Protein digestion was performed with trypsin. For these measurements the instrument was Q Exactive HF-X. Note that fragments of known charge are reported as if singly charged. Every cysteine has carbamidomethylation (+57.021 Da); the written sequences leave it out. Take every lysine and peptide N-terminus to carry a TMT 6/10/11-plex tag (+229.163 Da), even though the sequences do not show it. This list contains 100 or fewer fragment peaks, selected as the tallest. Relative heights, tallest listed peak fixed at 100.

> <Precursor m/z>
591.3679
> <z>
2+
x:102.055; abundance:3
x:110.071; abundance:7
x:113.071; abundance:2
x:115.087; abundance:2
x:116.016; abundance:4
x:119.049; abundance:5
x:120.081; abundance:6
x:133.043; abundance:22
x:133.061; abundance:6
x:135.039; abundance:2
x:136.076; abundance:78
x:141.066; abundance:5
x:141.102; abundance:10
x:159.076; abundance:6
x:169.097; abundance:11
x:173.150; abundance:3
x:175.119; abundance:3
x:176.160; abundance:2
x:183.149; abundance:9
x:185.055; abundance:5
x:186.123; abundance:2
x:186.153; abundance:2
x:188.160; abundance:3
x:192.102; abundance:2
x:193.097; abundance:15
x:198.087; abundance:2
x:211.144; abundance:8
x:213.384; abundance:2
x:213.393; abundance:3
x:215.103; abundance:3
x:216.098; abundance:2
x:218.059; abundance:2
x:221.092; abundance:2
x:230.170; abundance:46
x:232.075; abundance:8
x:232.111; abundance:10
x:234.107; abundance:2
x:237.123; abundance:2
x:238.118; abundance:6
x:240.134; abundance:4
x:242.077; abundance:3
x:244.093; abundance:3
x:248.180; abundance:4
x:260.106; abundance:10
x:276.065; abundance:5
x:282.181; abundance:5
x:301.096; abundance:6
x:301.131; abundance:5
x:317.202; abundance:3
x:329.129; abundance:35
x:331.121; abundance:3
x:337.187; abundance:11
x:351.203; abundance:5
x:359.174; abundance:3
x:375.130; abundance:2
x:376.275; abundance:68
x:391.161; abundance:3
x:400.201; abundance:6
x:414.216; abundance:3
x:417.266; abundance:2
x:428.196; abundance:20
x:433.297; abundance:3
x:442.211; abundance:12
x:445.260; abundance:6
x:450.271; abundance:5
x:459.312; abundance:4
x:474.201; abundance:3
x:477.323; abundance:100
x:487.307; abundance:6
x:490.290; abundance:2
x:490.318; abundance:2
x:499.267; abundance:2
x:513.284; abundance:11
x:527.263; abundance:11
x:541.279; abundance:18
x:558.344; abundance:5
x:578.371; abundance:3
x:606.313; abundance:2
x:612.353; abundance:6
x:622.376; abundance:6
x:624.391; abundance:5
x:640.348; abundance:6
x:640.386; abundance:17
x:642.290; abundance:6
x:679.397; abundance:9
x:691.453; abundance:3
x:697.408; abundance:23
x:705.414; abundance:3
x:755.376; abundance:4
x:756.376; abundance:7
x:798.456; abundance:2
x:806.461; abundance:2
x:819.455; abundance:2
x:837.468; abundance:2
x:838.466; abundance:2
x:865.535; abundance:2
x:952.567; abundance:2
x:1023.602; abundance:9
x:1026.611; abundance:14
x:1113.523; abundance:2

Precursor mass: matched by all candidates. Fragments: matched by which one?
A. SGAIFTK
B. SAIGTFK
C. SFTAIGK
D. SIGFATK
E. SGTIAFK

Answer: A, SGAIFTK. Match counts for b and y ions: 9 for A, 6 for B, 5 for C, 7 for D and 4 for E.

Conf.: 0.90
Peaks accounted for:
ion	m/z
imm(F)	120.081
intact tag	230.170
b1	317.202
y1	376.275
a3	417.266
b3	445.260
y2-H2O	459.312
y2	477.323
b4	558.344
y3	624.391
b5	705.414
b6	806.461
y6	865.535